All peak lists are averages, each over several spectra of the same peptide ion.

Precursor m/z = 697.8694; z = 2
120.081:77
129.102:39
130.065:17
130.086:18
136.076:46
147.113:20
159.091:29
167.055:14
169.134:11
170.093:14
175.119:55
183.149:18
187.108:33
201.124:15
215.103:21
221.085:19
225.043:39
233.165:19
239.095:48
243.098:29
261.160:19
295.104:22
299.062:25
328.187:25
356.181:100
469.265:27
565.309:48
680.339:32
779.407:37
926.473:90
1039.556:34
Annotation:
mz,ion
120.081,immonium F
136.076,immonium Y
175.119,y1
215.103,a2
233.165,int(LF-CO)
243.098,b2
261.160,int(LF)
328.187,a3
356.181,b3
469.265,b4
565.309,y4
680.339,y5
779.407,y6
926.473,y7
1039.556,y8
Top hit: [Formyl]-DVLLFVDNIYR
Est. probability: 0.99
Competing matches: nothing close
Modifications: formylation on the N-terminus
Elemental formula: C65H99N15O19
Intensity explained: 63%
Protein: ATP synthase subunit beta (atpD, P0ABB4)
Organism: Escherichia coli
Stretches of unproven order: D1-V2, N8-Y10

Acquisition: The sample was taken from Escherichia coli. For these spectra the fragmentation method was HCD.